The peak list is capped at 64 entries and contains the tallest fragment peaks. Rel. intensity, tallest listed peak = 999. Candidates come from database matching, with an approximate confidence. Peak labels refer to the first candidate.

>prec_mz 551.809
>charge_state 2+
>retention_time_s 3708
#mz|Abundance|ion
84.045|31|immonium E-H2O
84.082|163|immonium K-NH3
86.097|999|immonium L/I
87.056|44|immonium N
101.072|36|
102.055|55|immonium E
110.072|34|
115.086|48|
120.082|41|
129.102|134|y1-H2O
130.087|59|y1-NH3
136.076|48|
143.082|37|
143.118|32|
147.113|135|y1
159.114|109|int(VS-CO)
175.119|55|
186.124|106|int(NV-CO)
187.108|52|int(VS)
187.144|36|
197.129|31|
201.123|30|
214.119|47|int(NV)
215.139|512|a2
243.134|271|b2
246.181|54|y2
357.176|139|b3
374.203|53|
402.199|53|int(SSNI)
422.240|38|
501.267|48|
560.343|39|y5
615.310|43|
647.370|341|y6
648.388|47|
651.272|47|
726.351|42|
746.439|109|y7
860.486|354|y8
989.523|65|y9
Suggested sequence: LENVSSNIVK (very strong, 99%)
Modified residues: none
Chemical formula: C47H83N13O17
Monoisotopic mass: 1101.6030 Da
Explained intensity: 84%
Bond coverage: 7 of 9
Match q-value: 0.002
Protein match: Small ribosomal subunit protein uS10 (RPS20, P38701)
Protein positions: 34-43
Measured neutral mass: 1101.603 Da
Peptide ends: one end was not made by the enzyme

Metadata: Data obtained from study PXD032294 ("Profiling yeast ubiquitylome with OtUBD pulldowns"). The sample analysed here came from Saccharomyces cerevisiae. Sample details: material: whole cell lysate, affinity pulldown eluate; medium: YPD; time: mid-exponential phase. Cleaved with trypsin. MS instrument: Q Exactive.